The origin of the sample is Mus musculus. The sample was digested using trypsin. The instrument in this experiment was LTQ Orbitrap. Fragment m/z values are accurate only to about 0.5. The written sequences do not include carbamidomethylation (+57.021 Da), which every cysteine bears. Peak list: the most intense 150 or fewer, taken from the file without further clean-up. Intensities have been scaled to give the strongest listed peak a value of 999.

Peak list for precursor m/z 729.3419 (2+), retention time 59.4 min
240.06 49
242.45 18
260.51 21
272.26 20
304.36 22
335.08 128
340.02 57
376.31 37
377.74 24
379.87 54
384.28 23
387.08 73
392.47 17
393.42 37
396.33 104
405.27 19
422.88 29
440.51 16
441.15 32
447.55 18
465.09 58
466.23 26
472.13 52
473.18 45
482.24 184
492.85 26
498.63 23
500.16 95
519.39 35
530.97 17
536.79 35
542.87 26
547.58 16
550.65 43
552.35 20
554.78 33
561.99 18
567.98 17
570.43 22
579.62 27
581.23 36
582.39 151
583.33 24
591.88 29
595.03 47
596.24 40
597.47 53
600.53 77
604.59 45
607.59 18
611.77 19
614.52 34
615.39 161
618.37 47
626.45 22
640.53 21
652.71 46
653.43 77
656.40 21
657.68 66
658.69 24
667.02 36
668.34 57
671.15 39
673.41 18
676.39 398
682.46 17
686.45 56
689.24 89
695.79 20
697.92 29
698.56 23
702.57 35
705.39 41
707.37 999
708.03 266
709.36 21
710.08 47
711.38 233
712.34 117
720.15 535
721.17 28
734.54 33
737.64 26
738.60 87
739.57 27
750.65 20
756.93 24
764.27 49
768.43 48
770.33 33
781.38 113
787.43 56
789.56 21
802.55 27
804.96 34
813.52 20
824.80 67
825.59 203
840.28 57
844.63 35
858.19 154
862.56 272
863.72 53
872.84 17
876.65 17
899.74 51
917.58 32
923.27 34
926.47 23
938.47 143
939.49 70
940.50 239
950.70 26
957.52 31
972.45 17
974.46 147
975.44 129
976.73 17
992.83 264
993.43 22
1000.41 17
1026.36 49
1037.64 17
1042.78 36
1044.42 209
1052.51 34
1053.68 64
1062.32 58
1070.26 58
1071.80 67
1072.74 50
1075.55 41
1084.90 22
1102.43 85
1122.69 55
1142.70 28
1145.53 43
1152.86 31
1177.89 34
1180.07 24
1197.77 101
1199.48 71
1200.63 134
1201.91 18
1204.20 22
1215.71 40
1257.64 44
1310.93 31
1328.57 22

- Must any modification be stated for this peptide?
  Yes. Mods: a heavy SILAC label on R12.

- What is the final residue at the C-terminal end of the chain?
  R = arginine.

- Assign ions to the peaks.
  396.33	y(3)
582.39	y(4)
653.43	y(5)
768.43	y(6)
825.59	y(7)
940.50	y(8)
1200.63	y(10)
405.27	b(3)
615.39	b(5)-H2O
787.43	b(7)-H2O
1044.42	b(9)-H2O
1145.53	b(10)-H2O
720.15	parent-H2O^2
583.33	y(4)+i

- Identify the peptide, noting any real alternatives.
  EQFLDGDAWTNR[Label:13C(6)], probability 0.99

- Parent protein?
  Calreticulin (Calr, P14211), residues 25 to 36.

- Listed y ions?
  y3, y4, y5, y6, y7, y8 and y10.

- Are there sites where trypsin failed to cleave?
  None present.